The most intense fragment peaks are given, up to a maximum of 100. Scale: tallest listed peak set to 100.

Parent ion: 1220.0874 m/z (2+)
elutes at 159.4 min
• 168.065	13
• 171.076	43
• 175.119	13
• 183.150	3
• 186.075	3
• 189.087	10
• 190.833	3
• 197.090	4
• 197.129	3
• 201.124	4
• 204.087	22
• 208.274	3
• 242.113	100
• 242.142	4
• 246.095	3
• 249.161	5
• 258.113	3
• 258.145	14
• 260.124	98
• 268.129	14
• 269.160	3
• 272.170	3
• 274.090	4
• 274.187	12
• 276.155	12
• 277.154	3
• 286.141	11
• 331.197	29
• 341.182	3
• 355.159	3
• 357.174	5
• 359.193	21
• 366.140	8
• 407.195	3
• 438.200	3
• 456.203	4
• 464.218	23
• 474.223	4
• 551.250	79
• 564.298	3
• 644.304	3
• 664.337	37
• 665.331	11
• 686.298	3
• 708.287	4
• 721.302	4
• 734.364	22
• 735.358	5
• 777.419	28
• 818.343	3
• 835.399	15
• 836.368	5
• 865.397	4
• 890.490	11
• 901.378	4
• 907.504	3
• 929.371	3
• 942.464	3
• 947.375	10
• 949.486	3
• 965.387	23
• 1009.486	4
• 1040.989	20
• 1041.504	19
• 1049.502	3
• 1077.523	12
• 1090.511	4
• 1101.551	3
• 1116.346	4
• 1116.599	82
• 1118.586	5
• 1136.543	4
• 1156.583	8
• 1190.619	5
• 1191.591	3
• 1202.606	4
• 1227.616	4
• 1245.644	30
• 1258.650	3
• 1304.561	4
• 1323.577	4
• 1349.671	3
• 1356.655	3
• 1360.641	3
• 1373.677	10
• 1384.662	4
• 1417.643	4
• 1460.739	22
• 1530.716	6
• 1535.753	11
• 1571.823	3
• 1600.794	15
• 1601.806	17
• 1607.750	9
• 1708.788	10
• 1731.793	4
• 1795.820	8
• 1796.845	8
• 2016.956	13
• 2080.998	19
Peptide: TSAVPSTSTM(ox)SQEPELLISGMEK - 99%
PTMs: oxidation on M10
Formula: C101H171N25O40S2
Theoretical neutral mass: 2438.1557 Da
Matched intensity: 64%
Bonds covered: 17 of 22
Source protein: Stimulator of interferon genes protein (STING1, Q86WV6)
Position in protein: 348-370
Organism: Homo sapiens
Order not fixed by the main ion series: T1-S2, P5-T7, P14-E15, E22-K23
Peak annotations: b3-H2O at 242.113; b3 at 260.124; y10 at 1116.599; y5 at 551.250; b2-H2O at 171.076; y6 at 664.337; y11 at 1245.644; a4 at 331.197; y7 at 777.419; y4 at 464.218; y13 at 1460.739; b4 at 359.193; y19^2 at 1040.989; y19 at 2080.998; internal-PST-H2O at 268.129; y2-H2O at 258.145; y2 at 276.155; internal-PST at 286.141; y8 at 890.490; b2 at 189.087; y12 at 1373.677; y15 at 1708.788; y14 at 1607.750; y16 at 1795.820; y11-H2O at 1227.616; b13 at 1323.577; internal-IS at 201.124; y20^2 at 1090.511; y12-NH3 at 1356.655; internal-QEP at 355.159; y3 at 407.195; b4-H2O at 341.182; internal-VP at 197.129

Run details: Source organism: Homo sapiens. Recorded for this sample: material: cell line; strain: JHOS4. The digestion used trypsin. The technique used to fragment the peptides was HCD.